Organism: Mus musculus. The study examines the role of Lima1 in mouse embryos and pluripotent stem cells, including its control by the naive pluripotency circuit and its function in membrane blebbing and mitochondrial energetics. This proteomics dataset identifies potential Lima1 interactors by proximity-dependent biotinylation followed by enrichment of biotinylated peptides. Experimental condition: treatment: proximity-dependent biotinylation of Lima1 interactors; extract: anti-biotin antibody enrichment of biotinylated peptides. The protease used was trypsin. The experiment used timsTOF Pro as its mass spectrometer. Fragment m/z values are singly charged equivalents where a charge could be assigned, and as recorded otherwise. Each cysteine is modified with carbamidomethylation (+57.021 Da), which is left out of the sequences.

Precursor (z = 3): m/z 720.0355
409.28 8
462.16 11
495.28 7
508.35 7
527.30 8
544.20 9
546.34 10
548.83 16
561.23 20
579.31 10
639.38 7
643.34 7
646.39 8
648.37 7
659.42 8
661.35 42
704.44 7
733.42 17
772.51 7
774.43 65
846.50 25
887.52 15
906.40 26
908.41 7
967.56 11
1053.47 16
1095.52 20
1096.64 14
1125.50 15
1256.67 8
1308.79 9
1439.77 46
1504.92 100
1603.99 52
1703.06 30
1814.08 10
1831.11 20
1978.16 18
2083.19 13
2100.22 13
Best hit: TICM(+15.99)LDGVFAFILLDTANK
Confidence in the match: 0.90
Calculated monoisotopic mass: 2157.0850 Da | Intensity explained: 23% | Bonds covered: 5 of 18 | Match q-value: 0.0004 | Source protein: Asparagine synthetase [glutamine-hydrolyzing] (Asns, Q61024) | Residues whose order the peaks leave open: T1-V8, A10-F11, L14-K19
Peak assignments:
409.28 8 ?
462.16 11 ?
495.28 7 ?
508.35 7 ?
527.30 8 ?
544.20 9 ?
546.34 10 ?
548.83 16 ?
561.23 20 ?
579.31 10 ?
639.38 7 ?
643.34 7 y6-H2O
646.39 8 ?
648.37 7 ?
659.42 8 ?
661.35 42 y6
704.44 7 ?
733.42 17 ?
772.51 7 ?
774.43 65 y7
846.50 25 ?
887.52 15 y8
906.40 26 b8
908.41 7 ?
967.56 11 ?
1053.47 16 b9
1095.52 20 ?
1096.64 14 ?
1125.50 15 ?
1256.67 8 ?
1308.79 9 ?
1439.77 46 ?
1504.92 100 ?
1603.99 52 ?
1703.06 30 ?
1814.08 10 ?
1831.11 20 ?
1978.16 18 ?
2083.19 13 ?
2100.22 13 ?